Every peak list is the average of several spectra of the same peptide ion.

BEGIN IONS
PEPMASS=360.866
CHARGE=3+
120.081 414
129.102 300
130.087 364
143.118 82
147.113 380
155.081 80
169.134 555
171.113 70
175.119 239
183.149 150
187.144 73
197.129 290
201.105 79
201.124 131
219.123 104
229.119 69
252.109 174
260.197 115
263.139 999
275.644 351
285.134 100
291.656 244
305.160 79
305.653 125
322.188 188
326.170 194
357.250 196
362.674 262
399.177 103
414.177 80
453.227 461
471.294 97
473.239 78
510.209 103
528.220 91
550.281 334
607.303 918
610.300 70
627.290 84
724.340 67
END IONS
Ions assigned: 147.113 [y1] | 260.197 [y2] | 357.250 [y3] | 471.294 [y4] | 197.129 [b2] | 326.170 [b3] | 473.239 [b4] | 610.300 [b5] | 305.653 [b5^2+] | 724.340 [b6] | 362.674 [b6^2+] | 129.102 [y1-H2O] | 130.087 [y1-NH3] | 169.134 [a2] | 399.177 [FHN internal] | 414.177 [EFH internal] | 528.220 [EFHN internal] | 120.081 [imm(F)]
Peptide: PVEFHNPLK
Posterior probability: 99%
From protein: Acyl-CoA thioesterase 2 (tesB, P0AGG2) | Location: 162-170 | Species: Escherichia coli | Order not shown by the fragments: P1-V2

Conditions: The specimen is from Escherichia coli. Fragmentation | HCD.